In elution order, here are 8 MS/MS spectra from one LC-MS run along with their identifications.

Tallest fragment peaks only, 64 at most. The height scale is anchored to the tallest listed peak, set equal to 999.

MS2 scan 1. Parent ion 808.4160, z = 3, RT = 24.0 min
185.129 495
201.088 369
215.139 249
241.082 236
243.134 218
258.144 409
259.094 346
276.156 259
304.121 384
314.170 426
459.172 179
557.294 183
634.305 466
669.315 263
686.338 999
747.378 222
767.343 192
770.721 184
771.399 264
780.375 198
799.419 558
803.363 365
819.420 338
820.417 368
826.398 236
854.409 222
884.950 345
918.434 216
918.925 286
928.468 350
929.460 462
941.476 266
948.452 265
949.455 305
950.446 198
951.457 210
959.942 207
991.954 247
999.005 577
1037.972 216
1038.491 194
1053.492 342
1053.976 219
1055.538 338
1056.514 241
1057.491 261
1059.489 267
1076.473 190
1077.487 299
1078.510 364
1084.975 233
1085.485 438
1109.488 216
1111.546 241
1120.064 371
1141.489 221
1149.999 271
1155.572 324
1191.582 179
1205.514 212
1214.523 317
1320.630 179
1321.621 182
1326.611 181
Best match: IAELDITNKVNEEKGHELQDK
Assignment confidence: probable
Theoretical neutral mass: 2422.2340 Da
Intensity explained: 26%
Fragment assignments:
185.129 495 b2
201.088 369 unknown
215.139 249 unknown
241.082 236 unknown
243.134 218 unknown
258.144 409 unknown
259.094 346 unknown
276.156 259 unknown
304.121 384 unknown
314.170 426 b3
459.172 179 unknown
557.294 183 unknown
634.305 466 unknown
669.315 263 unknown
686.338 999 unknown
747.378 222 unknown
767.343 192 unknown
770.721 184 y20+++
771.399 264 unknown
780.375 198 unknown
799.419 558 b14++
803.363 365 unknown
819.420 338 b15-NH3++
820.417 368 unknown
826.398 236 y7
854.409 222 unknown
884.950 345 y15++
918.434 216 unknown
918.925 286 unknown
928.468 350 unknown
929.460 462 unknown
941.476 266 y16++
948.452 265 unknown
949.455 305 unknown
950.446 198 unknown
951.457 210 unknown
959.942 207 unknown
991.954 247 unknown
999.005 577 y17++
1037.972 216 unknown
1038.491 194 unknown
1053.492 342 unknown
1053.976 219 unknown
1055.538 338 y18++
1056.514 241 unknown
1057.491 261 unknown
1059.489 267 unknown
1076.473 190 unknown
1077.487 299 unknown
1078.510 364 unknown
1084.975 233 unknown
1085.485 438 unknown
1109.488 216 unknown
1111.546 241 y19-NH3++
1120.064 371 y19++
1141.489 221 unknown
1149.999 271 unknown
1155.572 324 y20++
1191.582 179 unknown
1205.514 212 unknown
1214.523 317 unknown
1320.630 179 unknown
1321.621 182 unknown
1326.611 181 y11

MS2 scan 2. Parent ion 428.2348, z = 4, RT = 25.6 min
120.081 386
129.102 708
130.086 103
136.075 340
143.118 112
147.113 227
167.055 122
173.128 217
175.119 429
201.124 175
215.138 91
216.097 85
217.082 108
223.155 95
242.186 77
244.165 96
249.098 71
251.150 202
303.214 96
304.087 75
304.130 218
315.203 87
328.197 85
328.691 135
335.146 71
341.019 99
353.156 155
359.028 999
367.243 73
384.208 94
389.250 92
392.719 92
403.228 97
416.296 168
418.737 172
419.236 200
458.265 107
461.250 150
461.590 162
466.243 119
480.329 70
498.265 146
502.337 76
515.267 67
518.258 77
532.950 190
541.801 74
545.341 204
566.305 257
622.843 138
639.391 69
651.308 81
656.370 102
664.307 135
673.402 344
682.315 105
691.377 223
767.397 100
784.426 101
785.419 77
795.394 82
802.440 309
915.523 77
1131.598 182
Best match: LSQHISEIEQELKR
Assignment confidence: secure
Theoretical neutral mass: 1708.9108 Da
Intensity explained: 41%
Fragment assignments:
120.081 386 unknown
129.102 708 unknown
130.086 103 unknown
136.075 340 unknown
143.118 112 unknown
147.113 227 unknown
167.055 122 unknown
173.128 217 a2
175.119 429 y1
201.124 175 b2
215.138 91 unknown
216.097 85 unknown
217.082 108 unknown
223.155 95 unknown
242.186 77 unknown
244.165 96 unknown
249.098 71 unknown
251.150 202 unknown
303.214 96 y2
304.087 75 unknown
304.130 218 unknown
315.203 87 unknown
328.197 85 y5-H2O++
328.691 135 y5-NH3++
335.146 71 int(SQH-H2O)
341.019 99 unknown
353.156 155 int(SQH)
359.028 999 unknown
367.243 73 unknown
384.208 94 unknown
389.250 92 unknown
392.719 92 y6-H2O++
403.228 97 unknown
416.296 168 y3
418.737 172 unknown
419.236 200 unknown
458.265 107 y7++
461.250 150 y11+++
461.590 162 unknown
466.243 119 b4
480.329 70 unknown
498.265 146 unknown
502.337 76 unknown
515.267 67 unknown
518.258 77 unknown
532.950 190 y13+++
541.801 74 unknown
545.341 204 y4
566.305 257 y9++
622.843 138 y10++
639.391 69 unknown
651.308 81 unknown
656.370 102 y5-NH3
664.307 135 unknown
673.402 344 y5
682.315 105 unknown
691.377 223 y11++
767.397 100 unknown
784.426 101 y6-H2O
785.419 77 y6-NH3
795.394 82 b7
802.440 309 y6
915.523 77 y7
1131.598 182 y9

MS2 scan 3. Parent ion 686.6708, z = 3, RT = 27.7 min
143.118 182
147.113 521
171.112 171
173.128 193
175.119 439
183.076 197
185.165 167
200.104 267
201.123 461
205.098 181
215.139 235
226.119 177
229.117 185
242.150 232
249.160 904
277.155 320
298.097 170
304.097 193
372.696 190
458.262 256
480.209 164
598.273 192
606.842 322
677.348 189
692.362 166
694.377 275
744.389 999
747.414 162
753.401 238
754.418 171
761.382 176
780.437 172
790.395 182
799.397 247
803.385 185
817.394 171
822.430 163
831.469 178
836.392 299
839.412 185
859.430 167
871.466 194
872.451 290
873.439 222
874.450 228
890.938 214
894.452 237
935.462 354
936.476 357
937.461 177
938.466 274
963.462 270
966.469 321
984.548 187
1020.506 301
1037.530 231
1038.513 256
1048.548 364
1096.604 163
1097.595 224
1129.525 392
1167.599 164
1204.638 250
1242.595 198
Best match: AQEM[Oxidation]IHALQFEPSNEAVK
Assignment confidence: probable
Theoretical neutral mass: 2056.9888 Da
Intensity explained: 19%
Fragment assignments:
143.118 182 unknown
147.113 521 y1
171.112 171 unknown
173.128 193 unknown
175.119 439 unknown
183.076 197 b2-NH3
185.165 167 unknown
200.104 267 b2
201.123 461 unknown
205.098 181 unknown
215.139 235 unknown
226.119 177 unknown
229.117 185 unknown
242.150 232 unknown
249.160 904 unknown
277.155 320 unknown
298.097 170 unknown
304.097 193 unknown
372.696 190 y7++
458.262 256 unknown
480.209 164 unknown
598.273 192 unknown
606.842 322 unknown
677.348 189 unknown
692.362 166 unknown
694.377 275 unknown
744.389 999 y7
747.414 162 unknown
753.401 238 unknown
754.418 171 unknown
761.382 176 unknown
780.437 172 unknown
790.395 182 unknown
799.397 247 unknown
803.385 185 unknown
817.394 171 unknown
822.430 163 unknown
831.469 178 unknown
836.392 299 unknown
839.412 185 unknown
859.430 167 unknown
871.466 194 unknown
872.451 290 unknown
873.439 222 y8
874.450 228 y8 iso1
890.938 214 unknown
894.452 237 unknown
935.462 354 unknown
936.476 357 unknown
937.461 177 unknown
938.466 274 unknown
963.462 270 unknown
966.469 321 unknown
984.548 187 unknown
1020.506 301 y9
1037.530 231 unknown
1038.513 256 b9
1048.548 364 unknown
1096.604 163 unknown
1097.595 224 unknown
1129.525 392 unknown
1167.599 164 unknown
1204.638 250 unknown
1242.595 198 unknown

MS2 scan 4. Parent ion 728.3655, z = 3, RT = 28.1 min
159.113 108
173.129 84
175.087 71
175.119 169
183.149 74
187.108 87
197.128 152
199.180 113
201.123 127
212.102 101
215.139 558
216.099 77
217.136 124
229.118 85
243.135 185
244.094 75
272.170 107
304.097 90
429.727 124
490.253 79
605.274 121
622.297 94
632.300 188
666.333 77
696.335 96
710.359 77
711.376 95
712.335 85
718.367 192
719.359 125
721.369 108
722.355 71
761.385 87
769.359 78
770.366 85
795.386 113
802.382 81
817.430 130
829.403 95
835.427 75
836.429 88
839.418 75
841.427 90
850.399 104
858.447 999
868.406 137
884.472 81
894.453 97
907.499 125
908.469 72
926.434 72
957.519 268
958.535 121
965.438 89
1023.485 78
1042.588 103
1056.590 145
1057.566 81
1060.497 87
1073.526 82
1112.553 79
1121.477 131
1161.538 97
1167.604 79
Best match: EIYTGNTGYQVVPYNHSLK
Assignment confidence: probable
Theoretical neutral mass: 2182.0695 Da
Intensity explained: 30%
Fragment assignments:
159.113 108 unknown
173.129 84 unknown
175.087 71 unknown
175.119 169 unknown
183.149 74 unknown
187.108 87 unknown
197.128 152 unknown
199.180 113 unknown
201.123 127 unknown
212.102 101 unknown
215.139 558 a2
216.099 77 unknown
217.136 124 unknown
229.118 85 unknown
243.135 185 b2
244.094 75 unknown
272.170 107 unknown
304.097 90 unknown
429.727 124 y7++
490.253 79 unknown
605.274 121 unknown
622.297 94 unknown
632.300 188 unknown
666.333 77 unknown
696.335 96 unknown
710.359 77 unknown
711.376 95 unknown
712.335 85 unknown
718.367 192 unknown
719.359 125 unknown
721.369 108 unknown
722.355 71 p-H2O+++
761.385 87 unknown
769.359 78 unknown
770.366 85 unknown
795.386 113 unknown
802.382 81 unknown
817.430 130 unknown
829.403 95 unknown
835.427 75 unknown
836.429 88 unknown
839.418 75 unknown
841.427 90 y7-NH3
850.399 104 unknown
858.447 999 y7
868.406 137 unknown
884.472 81 unknown
894.453 97 unknown
907.499 125 unknown
908.469 72 unknown
926.434 72 unknown
957.519 268 y8
958.535 121 unknown
965.438 89 unknown
1023.485 78 unknown
1042.588 103 unknown
1056.590 145 y9
1057.566 81 unknown
1060.497 87 unknown
1073.526 82 unknown
1112.553 79 unknown
1121.477 131 unknown
1161.538 97 unknown
1167.604 79 unknown

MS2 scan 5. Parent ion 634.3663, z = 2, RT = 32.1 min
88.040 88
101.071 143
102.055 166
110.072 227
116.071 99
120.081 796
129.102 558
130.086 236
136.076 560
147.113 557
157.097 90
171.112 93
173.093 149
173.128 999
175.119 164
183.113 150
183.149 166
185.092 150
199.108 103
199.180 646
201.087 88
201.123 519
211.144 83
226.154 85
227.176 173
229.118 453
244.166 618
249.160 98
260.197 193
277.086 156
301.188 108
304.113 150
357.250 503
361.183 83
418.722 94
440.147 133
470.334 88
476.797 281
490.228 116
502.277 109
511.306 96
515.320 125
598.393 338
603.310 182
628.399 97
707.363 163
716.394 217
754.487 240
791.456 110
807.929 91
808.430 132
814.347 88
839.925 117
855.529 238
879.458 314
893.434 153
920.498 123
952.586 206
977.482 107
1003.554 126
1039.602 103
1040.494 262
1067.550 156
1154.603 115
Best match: LDSPTGVGALPLK
Assignment confidence: secure
Theoretical neutral mass: 1266.7184 Da
Intensity explained: 32%
Fragment assignments:
88.040 88 Imm-D
101.071 143 unknown
102.055 166 unknown
110.072 227 unknown
116.071 99 unknown
120.081 796 unknown
129.102 558 y1-H2O
130.086 236 y1-NH3
136.076 560 unknown
147.113 557 y1
157.097 90 unknown
171.112 93 unknown
173.093 149 unknown
173.128 999 unknown
175.119 164 unknown
183.113 150 unknown
183.149 166 unknown
185.092 150 unknown
199.108 103 unknown
199.180 646 unknown
201.087 88 unknown
201.123 519 a2
211.144 83 unknown
226.154 85 unknown
227.176 173 unknown
229.118 453 b2
244.166 618 unknown
249.160 98 unknown
260.197 193 y2
277.086 156 unknown
301.188 108 unknown
304.113 150 unknown
357.250 503 y3
361.183 83 unknown
418.722 94 unknown
440.147 133 unknown
470.334 88 y4
476.797 281 y10++
490.228 116 unknown
502.277 109 unknown
511.306 96 y11-H2O++
515.320 125 unknown
598.393 338 y6
603.310 182 unknown
628.399 97 unknown
707.363 163 unknown
716.394 217 unknown
754.487 240 y8
791.456 110 unknown
807.929 91 unknown
808.430 132 unknown
814.347 88 unknown
839.925 117 unknown
855.529 238 y9
879.458 314 unknown
893.434 153 unknown
920.498 123 unknown
952.586 206 y10
977.482 107 unknown
1003.554 126 unknown
1039.602 103 unknown
1040.494 262 unknown
1067.550 156 unknown
1154.603 115 unknown

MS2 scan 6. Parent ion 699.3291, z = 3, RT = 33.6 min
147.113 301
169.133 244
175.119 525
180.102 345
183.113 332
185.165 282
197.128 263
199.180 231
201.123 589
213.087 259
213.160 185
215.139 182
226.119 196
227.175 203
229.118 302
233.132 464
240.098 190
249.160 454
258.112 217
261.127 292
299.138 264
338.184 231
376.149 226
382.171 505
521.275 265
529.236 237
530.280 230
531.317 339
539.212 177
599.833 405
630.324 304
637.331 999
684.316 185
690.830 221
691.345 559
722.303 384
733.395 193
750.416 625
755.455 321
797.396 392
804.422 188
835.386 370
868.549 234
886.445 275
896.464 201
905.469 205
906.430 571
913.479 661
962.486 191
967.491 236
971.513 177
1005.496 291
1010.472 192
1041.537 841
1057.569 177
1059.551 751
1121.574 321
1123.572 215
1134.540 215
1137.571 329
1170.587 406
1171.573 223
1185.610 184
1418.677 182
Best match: ETYYYLGM[Oxidation]PGTIC[Carbamidomethyl]PTSVK
Assignment confidence: probable
Theoretical neutral mass: 2094.9642 Da
Intensity explained: 22%
Fragment assignments:
147.113 301 y1
169.133 244 unknown
175.119 525 unknown
180.102 345 unknown
183.113 332 unknown
185.165 282 unknown
197.128 263 unknown
199.180 231 unknown
201.123 589 unknown
213.087 259 b2-H2O
213.160 185 unknown
215.139 182 unknown
226.119 196 unknown
227.175 203 unknown
229.118 302 unknown
233.132 464 unknown
240.098 190 unknown
249.160 454 unknown
258.112 217 unknown
261.127 292 unknown
299.138 264 unknown
338.184 231 unknown
376.149 226 b3-H2O
382.171 505 unknown
521.275 265 y10-H2O++
529.236 237 unknown
530.280 230 y10++
531.317 339 y5
539.212 177 b4-H2O
599.833 405 unknown
630.324 304 unknown
637.331 999 unknown
684.316 185 unknown
690.830 221 unknown
691.345 559 y6
722.303 384 unknown
733.395 193 unknown
750.416 625 unknown
755.455 321 unknown
797.396 392 unknown
804.422 188 y7
835.386 370 unknown
868.549 234 unknown
886.445 275 unknown
896.464 201 unknown
905.469 205 y8
906.430 571 unknown
913.479 661 unknown
962.486 191 y9
967.491 236 unknown
971.513 177 unknown
1005.496 291 unknown
1010.472 192 unknown
1041.537 841 y10-H2O
1057.569 177 unknown
1059.551 751 y10
1121.574 321 unknown
1123.572 215 unknown
1134.540 215 unknown
1137.571 329 unknown
1170.587 406 unknown
1171.573 223 unknown
1185.610 184 unknown
1418.677 182 unknown

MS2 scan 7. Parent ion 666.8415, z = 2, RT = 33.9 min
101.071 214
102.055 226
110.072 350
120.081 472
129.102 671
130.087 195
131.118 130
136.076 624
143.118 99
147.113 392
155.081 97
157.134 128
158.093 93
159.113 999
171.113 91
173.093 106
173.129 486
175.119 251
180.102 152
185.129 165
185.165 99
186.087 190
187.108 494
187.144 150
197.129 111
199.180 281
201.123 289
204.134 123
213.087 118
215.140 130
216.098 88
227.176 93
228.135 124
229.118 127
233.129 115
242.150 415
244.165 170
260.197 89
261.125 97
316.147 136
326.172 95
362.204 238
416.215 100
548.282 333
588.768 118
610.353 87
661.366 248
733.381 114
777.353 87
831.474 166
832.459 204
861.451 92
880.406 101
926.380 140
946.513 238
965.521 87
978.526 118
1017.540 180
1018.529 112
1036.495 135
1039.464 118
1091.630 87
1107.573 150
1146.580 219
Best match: SVEADGLLWGASK
Assignment confidence: secure
Theoretical neutral mass: 1331.6721 Da
Intensity explained: 35%
Fragment assignments:
101.071 214 unknown
102.055 226 Imm-E
110.072 350 unknown
120.081 472 unknown
129.102 671 y1-H2O
130.087 195 y1-NH3
131.118 130 unknown
136.076 624 unknown
143.118 99 unknown
147.113 392 y1
155.081 97 unknown
157.134 128 unknown
158.093 93 unknown
159.113 999 a2
171.113 91 unknown
173.093 106 unknown
173.129 486 unknown
175.119 251 unknown
180.102 152 unknown
185.129 165 unknown
185.165 99 unknown
186.087 190 unknown
187.108 494 b2
187.144 150 unknown
197.129 111 unknown
199.180 281 unknown
201.123 289 unknown
204.134 123 unknown
213.087 118 unknown
215.140 130 unknown
216.098 88 int(GAS)
227.176 93 unknown
228.135 124 unknown
229.118 127 unknown
233.129 115 unknown
242.150 415 unknown
244.165 170 unknown
260.197 89 unknown
261.125 97 unknown
316.147 136 b3
326.172 95 unknown
362.204 238 y4
416.215 100 unknown
548.282 333 y5
588.768 118 unknown
610.353 87 unknown
661.366 248 y6
733.381 114 unknown
777.353 87 unknown
831.474 166 y8
832.459 204 unknown
861.451 92 unknown
880.406 101 unknown
926.380 140 unknown
946.513 238 unknown
965.521 87 unknown
978.526 118 unknown
1017.540 180 y10
1018.529 112 unknown
1036.495 135 unknown
1039.464 118 unknown
1091.630 87 unknown
1107.573 150 unknown
1146.580 219 y11

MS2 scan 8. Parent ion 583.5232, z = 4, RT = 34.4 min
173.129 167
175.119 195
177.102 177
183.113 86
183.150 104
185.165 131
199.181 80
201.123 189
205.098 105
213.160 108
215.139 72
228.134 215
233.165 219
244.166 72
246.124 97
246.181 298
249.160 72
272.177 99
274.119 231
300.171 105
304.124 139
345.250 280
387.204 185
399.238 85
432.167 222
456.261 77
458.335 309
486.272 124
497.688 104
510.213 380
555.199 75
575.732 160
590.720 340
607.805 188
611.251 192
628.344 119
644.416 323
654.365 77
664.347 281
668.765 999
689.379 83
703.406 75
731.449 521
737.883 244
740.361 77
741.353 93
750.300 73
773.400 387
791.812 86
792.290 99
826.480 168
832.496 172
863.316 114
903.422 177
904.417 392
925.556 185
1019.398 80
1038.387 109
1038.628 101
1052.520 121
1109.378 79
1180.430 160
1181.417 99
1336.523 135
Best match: GVAASHDHEDMADYTSWIVVK
Assignment confidence: secure
Theoretical neutral mass: 2330.0637 Da
Intensity explained: 42%
Fragment assignments:
173.129 167 y3++
175.119 195 unknown
177.102 177 unknown
183.113 86 unknown
183.150 104 unknown
185.165 131 unknown
199.181 80 unknown
201.123 189 unknown
205.098 105 unknown
213.160 108 unknown
215.139 72 unknown
228.134 215 b3
233.165 219 unknown
244.166 72 unknown
246.124 97 unknown
246.181 298 y2
249.160 72 unknown
272.177 99 unknown
274.119 231 unknown
300.171 105 unknown
304.124 139 unknown
345.250 280 y3
387.204 185 int(SWI)
399.238 85 int(WIV)
432.167 222 unknown
456.261 77 unknown
458.335 309 y4
486.272 124 int(SWIV)
497.688 104 unknown
510.213 380 b10++
555.199 75 unknown
575.732 160 b11++
590.720 340 unknown
607.805 188 unknown
611.251 192 b12++
628.344 119 unknown
644.416 323 y5
654.365 77 unknown
664.347 281 unknown
668.765 999 b13++
689.379 83 unknown
703.406 75 unknown
731.449 521 y6
737.883 244 unknown
740.361 77 unknown
741.353 93 unknown
750.300 73 b14++
773.400 387 unknown
791.812 86 b15-H2O++
792.290 99 unknown
826.480 168 unknown
832.496 172 y7
863.316 114 unknown
903.422 177 unknown
904.417 392 unknown
925.556 185 unknown
1019.398 80 unknown
1038.387 109 unknown
1038.628 101 unknown
1052.520 121 unknown
1109.378 79 unknown
1180.430 160 unknown
1181.417 99 unknown
1336.523 135 b13

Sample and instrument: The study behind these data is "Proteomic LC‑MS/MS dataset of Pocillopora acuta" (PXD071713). The biological material was derived from Pocillopora acuta. Sample details: material: whole larvae (pool of 10); time: stage 4 settler. Proteolytic enzyme: trypsin. MS/MS on Q Exactive HF, fragmentation by HCD.